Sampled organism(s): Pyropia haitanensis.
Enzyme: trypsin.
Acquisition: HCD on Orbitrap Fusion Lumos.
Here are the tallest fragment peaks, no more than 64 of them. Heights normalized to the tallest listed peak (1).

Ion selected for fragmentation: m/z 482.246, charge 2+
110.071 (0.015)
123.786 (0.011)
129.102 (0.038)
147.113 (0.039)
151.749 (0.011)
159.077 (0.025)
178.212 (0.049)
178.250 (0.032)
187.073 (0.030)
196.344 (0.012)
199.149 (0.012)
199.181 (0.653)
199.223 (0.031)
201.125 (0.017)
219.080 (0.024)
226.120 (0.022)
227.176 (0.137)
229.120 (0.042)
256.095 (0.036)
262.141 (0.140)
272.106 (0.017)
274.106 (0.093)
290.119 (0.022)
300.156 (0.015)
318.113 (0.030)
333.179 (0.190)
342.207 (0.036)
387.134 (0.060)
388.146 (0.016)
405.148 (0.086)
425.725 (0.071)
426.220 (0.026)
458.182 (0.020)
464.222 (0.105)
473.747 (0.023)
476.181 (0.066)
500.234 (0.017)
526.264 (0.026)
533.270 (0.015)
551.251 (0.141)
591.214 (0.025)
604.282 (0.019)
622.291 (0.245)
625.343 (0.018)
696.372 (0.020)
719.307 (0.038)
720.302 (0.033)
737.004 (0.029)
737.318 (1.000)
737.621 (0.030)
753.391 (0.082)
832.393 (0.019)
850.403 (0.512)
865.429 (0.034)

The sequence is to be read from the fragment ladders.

The precursor appears at m/z 482.246 with charge 2+; its neutral mass is 962.477 Da.

For the y series, read from the C-terminus and start from water plus a proton (19.018):
y1 147.113: +128.095 = K
y2 262.141: +115.028 = D
y3 333.179: +71.038 = A
y4 464.222: +131.043 = M
y5 551.251: +87.029 = S
y6 622.291: +71.040 = A
y7 737.318: +115.027 = D
y8 850.403: +113.085 = L/I
From the final y ion to the full peptide (MH+): 113.08 = L/I

The b series goes from the N-terminus, and its starting value is a proton (1.007):
b2 227.176: +226.169 = perhaps L/I + L/I
b3 342.207: +115.031 = D

Matched peptide: ILDASMADK. Calculated mass: 962.474 Da. These steps cannot tell L from I.

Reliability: 99%
Ions assigned: 129.102 [y1-H2O] | 147.113 [y1] | 159.077 [int AS] | 187.073 [int DA] | 199.181 [a2] | 201.125 [int LD-CO] | 219.080 [int SM] | 227.176 [b2] | 229.120 [int LD] | 256.095 [int DAS-H2O] | 262.141 [y2] | 272.106 [int ASM-H2O] | 274.106 [int DAS] | 290.119 [int ASM] | 300.156 [int LDA] | 318.113 [int MAD] | 333.179 [y3] | 342.207 [b3] | 405.148 [int DASM] | 464.222 [y4] | 551.251 [y5] | 604.282 [y6-H2O] | 622.291 [y6] | 719.307 [y7-H2O] | 737.318 [y7] | 832.393 [y8-H2O] | 850.403 [y8]